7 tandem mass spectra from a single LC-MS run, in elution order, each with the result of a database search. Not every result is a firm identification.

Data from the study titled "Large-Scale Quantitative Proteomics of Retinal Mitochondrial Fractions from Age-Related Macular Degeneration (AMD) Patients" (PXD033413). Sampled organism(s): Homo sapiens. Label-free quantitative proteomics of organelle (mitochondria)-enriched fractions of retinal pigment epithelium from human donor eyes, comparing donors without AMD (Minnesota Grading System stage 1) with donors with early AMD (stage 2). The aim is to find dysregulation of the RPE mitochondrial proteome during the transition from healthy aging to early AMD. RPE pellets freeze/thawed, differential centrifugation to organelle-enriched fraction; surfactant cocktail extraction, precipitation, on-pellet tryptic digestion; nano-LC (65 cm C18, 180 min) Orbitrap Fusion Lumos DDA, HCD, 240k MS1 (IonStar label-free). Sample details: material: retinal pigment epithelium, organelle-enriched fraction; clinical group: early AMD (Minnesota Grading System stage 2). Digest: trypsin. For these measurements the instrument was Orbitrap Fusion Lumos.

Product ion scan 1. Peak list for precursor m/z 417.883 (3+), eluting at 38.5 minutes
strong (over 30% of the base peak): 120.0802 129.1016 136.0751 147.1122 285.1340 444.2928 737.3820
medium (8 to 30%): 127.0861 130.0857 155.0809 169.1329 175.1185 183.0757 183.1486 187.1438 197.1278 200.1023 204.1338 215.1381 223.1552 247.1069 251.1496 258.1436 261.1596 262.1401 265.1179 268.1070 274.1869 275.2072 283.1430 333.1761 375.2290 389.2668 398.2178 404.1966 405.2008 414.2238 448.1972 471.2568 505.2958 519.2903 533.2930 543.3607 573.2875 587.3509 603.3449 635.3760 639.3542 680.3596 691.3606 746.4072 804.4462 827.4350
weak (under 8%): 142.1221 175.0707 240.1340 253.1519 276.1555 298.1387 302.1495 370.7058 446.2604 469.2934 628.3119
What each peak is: imm. F (120.0802); y1-H2O (129.1016); y1-NH3 (130.0857); imm. Y (136.0751); y1 (147.1122); y4(2+) (253.1519); y2 (275.2072); a2 (283.1430); int(FHI) (398.2178); b3 (448.1972); y8(2+) (471.2568); y4 (505.2958); y6 (691.3606); y7 (804.4462)
Putative IDs:
#1 YFHIGETEKK | 99%
Matched intensity: 34%; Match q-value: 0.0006; From protein: Transmembrane emp24 domain-containing protein 9 (TMED9, Q9BVK6); Location: 39-48; Precursor neutral mass: 1250.627 Da; Specificity: one end was not made by the enzyme; Order not fixed by the main ion series: Y1-F2, G5-E6, T7-E8

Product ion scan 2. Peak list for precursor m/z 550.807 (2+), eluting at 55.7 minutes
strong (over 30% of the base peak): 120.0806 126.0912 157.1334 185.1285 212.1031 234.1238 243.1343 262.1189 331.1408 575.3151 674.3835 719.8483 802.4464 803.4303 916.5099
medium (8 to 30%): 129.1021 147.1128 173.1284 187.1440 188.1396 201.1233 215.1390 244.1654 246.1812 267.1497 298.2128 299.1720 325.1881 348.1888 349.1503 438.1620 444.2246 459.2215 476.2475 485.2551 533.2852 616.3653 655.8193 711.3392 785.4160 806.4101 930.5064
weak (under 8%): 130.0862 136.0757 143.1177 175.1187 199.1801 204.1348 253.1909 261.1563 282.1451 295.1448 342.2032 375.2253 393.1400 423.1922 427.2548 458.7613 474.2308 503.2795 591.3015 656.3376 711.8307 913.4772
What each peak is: imm. K(ac)-NH3 (126.0912); y1-H2O (129.1021); y1-NH3 (130.0862); a1 (143.1177); y1 (147.1128); y2 (246.1812); b2-NH3 (282.1451); b2 (299.1720); y3 (375.2253); b3 (485.2551); y4 (503.2795); y5 (616.3653); y6-NH3 (785.4160); y6 (802.4464); y7-NH3 (913.4772); y7 (930.5064)
Putative IDs:
#1 K(ac)QWLQEVK | 40%
#2 anything else | 60%
Precursor neutral mass: 1099.599 Da

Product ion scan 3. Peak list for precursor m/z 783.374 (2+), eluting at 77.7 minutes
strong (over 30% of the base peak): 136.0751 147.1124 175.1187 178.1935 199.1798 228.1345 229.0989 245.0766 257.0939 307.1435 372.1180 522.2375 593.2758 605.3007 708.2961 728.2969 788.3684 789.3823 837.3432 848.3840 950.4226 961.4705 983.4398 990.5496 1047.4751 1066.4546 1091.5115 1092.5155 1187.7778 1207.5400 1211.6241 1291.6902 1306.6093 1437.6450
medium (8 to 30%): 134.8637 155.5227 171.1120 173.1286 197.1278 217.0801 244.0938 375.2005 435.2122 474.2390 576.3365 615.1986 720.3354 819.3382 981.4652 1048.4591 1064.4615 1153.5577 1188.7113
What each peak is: y1 (175.1187); b4 (474.2390); y5 (605.3007); y6 (720.3354); y7 (848.3840); y8 (961.4705); y9 (1092.5155); y10 (1207.5400); y11 (1306.6093); y12 (1437.6450)
Putative IDs:
#1 KMVDMLQDS(fo)FPAR | 85%
#2 anything else | 15%
Matched intensity: 25%; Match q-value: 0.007; From protein: Retinaldehyde-binding protein 1 (RLBP1, P12271); Location: 222-234; Precursor neutral mass: 1564.733 Da; Order not fixed by the main ion series: S9-A12

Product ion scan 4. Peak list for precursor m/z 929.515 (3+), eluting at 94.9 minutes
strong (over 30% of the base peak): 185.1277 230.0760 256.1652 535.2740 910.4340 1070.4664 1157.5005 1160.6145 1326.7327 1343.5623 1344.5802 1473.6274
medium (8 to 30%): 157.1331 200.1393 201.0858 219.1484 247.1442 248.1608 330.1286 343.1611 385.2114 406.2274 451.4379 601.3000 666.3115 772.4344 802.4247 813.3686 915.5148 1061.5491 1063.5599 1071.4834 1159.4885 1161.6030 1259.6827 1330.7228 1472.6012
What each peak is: a2 (219.1484); b2 (247.1442); int(GVV) (256.1652); y8 (802.4247); y9 (915.5148); b10 (1061.5491); b11 (1160.6145); b12 (1259.6827); y13 (1326.7327); b13 (1330.7228)
Putative IDs:
#1 VFIYHGSSLGVVAKPSQVLEGEAVGIK via the M+2 peak | 90%
Matched intensity: 26%; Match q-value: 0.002; From protein: Integrin alpha-7 (ITGA7, Q13683); Location: 455-481; Precursor neutral mass: 2785.523 Da (M+2 peak); Order not fixed by the main ion series: V1-F2, I3-G10, P15-V18, E20-K27

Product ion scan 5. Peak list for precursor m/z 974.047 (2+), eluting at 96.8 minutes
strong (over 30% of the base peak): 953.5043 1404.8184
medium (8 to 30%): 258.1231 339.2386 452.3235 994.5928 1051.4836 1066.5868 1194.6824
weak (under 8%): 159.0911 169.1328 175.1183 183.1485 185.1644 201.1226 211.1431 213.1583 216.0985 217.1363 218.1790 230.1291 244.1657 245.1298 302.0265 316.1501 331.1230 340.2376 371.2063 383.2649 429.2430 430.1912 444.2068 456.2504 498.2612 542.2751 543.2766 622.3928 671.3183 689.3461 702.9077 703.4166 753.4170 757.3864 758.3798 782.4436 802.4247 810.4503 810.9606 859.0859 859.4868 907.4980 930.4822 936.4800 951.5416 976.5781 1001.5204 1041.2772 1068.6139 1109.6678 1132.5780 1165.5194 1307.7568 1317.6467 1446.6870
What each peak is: y1 (175.1183); int(PI-CO) (183.1485); a2 (185.1644); int(PI) (211.1431); b2 (213.1583); int(SGA) (216.0985); int(LDS) (316.1501); int(DSGA) (331.1230); int(PIK) (339.2386); int(PIKI) (452.3235); y4-H2O (456.2504); b6 (543.2766); y13(2+) (702.9077); b8 (753.4170); y7 (757.3864); y16(2+) (810.4503); y9-NH3 (936.4800); y9 (953.5043); b10-H2O (976.5781); b10 (994.5928); y10 (1066.5868); y11 (1194.6824); y12 (1307.7568); y13 (1404.8184)
Putative IDs:
#1 VLDSGAPIKIPVGPET(fo)LGR | 80%
#2 anything else | 20%
Precursor neutral mass: 1946.079 Da

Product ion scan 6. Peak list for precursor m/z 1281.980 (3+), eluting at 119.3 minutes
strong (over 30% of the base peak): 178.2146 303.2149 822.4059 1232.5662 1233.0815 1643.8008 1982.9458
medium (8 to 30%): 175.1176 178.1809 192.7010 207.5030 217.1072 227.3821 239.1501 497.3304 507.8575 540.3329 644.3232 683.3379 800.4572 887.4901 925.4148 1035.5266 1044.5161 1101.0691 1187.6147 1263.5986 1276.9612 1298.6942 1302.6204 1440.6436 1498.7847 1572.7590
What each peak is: y1 (175.1176); b2-H2O (239.1501); y2 (303.2149); b11(2+) (644.3232); b6-NH3 (683.3379); y7 (800.4572); y15(2+) (822.4059); y8 (887.4901); b18-NH3(2+) (1035.5266); b9-NH3 (1044.5161); y11 (1187.6147); y12 (1302.6204); y27(2+) (1498.7847); y15 (1643.8008)
Putative IDs:
#1 QKTENVFVDEPLIHATTYIPLMDNADSSPVVDKR via the M+1 peak | 85%
#2 QKTEN(deam)VFVDEPLIHATTYIPLMDNADSSPVVDKR | 5%
Deamidation and a 13C precursor both add about 1 Da.
Matched intensity: 47%; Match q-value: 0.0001; From protein: Kinectin (KTN1, Q86UP2); Location: 216-249; Precursor neutral mass: 3842.918 Da (M+1 peak); Order not fixed by the main ion series: Q1-F7, V8-P11, L12-I19, P20-M22, N24-D26, S28-D32

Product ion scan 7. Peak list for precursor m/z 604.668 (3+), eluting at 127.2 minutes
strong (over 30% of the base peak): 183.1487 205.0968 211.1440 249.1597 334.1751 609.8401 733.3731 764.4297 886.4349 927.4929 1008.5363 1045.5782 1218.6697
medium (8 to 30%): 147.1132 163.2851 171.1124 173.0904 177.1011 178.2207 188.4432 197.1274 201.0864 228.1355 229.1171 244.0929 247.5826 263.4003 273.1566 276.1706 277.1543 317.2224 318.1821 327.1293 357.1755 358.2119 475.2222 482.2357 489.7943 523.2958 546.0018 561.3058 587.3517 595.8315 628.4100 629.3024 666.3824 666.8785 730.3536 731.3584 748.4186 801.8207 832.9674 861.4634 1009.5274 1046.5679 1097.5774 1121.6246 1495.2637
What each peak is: y1 (147.1132); a2 (177.1011); b2 (205.0968); b3 (318.1821); int(GLY) (334.1751); int(PLF) (358.2119); y10(2+) (561.3058); y11(2+) (609.8401); y12(2+) (666.3824); y12(2+) 13C (666.8785); y7 (733.3731); y15(2+) (832.9674); y8 (861.4634); y9 (1008.5363); y10 (1121.6246); y11 (1218.6697)
Putative IDs:
#1 FGLYLPLFKPS(fo)VSTSK | 25%
#2 FGLYLPLFKPSVS(fo)TSK | 25%
#3 FGLYLPLFKPSVSTS(fo)K | 25%
#4 FGLYLPLFKPSVST(fo)SK | 10%
The fragments leave the site open.
From protein: Electrogenic aspartate/glutamate antiporter SLC25A13, mitochondrial (SLC25A13, Q9UJS0); Location: 654-669; Precursor neutral mass: 1810.982 Da